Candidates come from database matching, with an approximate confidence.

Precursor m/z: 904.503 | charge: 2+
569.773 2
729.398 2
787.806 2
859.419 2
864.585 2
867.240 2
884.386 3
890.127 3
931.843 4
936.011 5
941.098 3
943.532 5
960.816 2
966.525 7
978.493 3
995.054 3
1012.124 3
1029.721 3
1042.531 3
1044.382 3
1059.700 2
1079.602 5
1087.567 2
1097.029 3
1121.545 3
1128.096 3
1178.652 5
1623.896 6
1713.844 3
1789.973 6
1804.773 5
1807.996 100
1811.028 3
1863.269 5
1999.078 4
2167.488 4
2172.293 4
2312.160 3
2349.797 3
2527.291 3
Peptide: ALLNSMVIGVTEGFTKK (0.60)
Observed mass: 1806.991 Da
Peak labels: 1807.996 [precursor] | 966.525 [y9] | 1623.896 [y15] | 1079.602 [y10] | 729.398 [b7]

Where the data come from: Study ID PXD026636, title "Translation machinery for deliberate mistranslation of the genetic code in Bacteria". The sample is from Escherichia coli. Experimental condition: material: affinity-purified GFP-mCherry reporter protein; extract: trypsin and chymotrypsin digest. Digestion enzyme: trypsin. Spectrometer: timsTOF Pro.